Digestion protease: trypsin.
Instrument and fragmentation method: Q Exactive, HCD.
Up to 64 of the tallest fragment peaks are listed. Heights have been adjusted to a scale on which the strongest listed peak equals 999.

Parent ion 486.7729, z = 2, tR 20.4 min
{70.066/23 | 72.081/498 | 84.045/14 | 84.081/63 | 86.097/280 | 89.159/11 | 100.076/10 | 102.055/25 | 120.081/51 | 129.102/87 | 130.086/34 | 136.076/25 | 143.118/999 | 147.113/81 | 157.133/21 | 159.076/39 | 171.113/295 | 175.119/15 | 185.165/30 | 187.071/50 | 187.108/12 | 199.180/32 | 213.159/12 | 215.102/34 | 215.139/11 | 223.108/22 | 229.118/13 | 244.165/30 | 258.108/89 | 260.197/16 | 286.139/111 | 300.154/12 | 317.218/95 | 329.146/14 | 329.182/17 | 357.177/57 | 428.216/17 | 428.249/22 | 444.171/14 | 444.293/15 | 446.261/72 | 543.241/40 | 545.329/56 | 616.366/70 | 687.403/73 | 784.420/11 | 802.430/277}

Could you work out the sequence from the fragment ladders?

The uncharged mass of the precursor at m/z 486.7729 (2+) is 971.531 Da.

y ladder from the C-terminus, baseline water + proton = 19.018:
y1 147.113: +128.095 = K
y2 260.197: +113.084 = L/I
y3 317.218: +57.021 = G
y4 446.261: +129.043 = E
y5 545.329: +99.068 = V
y6 616.366: +71.037 = A
y7 687.403: +71.037 = A
y8 802.430: +115.027 = D
Beyond the last y ion, up to the whole peptide (MH+): 170.11 = possibly A + V, or G + L/I

From a start of one proton (1.007), the b ions read from the N-terminal end:
b2 171.113: +170.106 = possibly A + V, or G + L/I
b3 286.139: +115.026 = D
b4 357.177: +71.038 = A
b5 428.216: +71.039 = A

From these steps alone: [170.106]DAAVEGLK. Each L may be isoleucine.

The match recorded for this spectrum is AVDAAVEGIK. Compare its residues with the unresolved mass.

AV weighs 170.106, for the gap of 170.106.
The whole peptide comes to 971.529 Da, against 971.531 measured.

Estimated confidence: 0.99
Assignments:
y1: 147.113
y2: 260.197
y3: 317.218
y4: 446.261
y5: 545.329
y6: 616.366
y7: 687.403
y8: 802.430
b2: 171.113
b3: 286.139
b4: 357.177
b5: 428.216
y1-18: 129.102
y1-17: 130.086
y4-18: 428.249
y8-18: 784.420
a2: 143.118
a4: 329.182
DA-28 internal: 159.076
DA internal: 187.071
VD-28 internal: 187.108
VD internal: 215.102
VE internal: 229.118
DAA internal: 258.108
AVE internal: 300.154
imm(V): 72.081
imm(E-18): 84.045
imm(K-17): 84.081
imm(L/I): 86.097
imm(E): 102.055